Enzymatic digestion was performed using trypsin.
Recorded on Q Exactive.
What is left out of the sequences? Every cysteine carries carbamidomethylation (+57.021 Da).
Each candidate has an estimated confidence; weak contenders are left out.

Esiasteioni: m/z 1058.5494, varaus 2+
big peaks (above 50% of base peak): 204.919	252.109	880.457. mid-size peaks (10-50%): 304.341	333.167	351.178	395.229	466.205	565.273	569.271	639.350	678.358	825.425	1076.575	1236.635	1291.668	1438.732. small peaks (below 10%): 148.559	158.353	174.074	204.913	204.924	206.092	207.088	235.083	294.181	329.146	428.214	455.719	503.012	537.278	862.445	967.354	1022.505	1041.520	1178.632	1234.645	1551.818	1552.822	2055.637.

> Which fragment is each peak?
294.181  y2 +FK
395.229  y3 +T
639.350  y5 +PF
880.457  y8 +PGS
1076.575  y10 +PV
1234.645  y12 +GT
1291.668  y13 +G
1438.732  y14 +F
1551.818  y15 +L
252.109  b2 +HN
351.178  b3 +V
466.205  b4 +D
565.273  b5 +V
678.358  b6 +L
825.425  b7 +F
1236.635  b12
862.445  y8-H2O
235.083  b2-NH3
333.167  b3-H2O
1022.505  b10-H2O
537.278  a5
329.146  NVD internal
428.214  NVDV internal
1552.822  y15+i

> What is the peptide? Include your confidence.
HNVDVLFGGTPVPGSPFTFK
Posterior probability: 0.99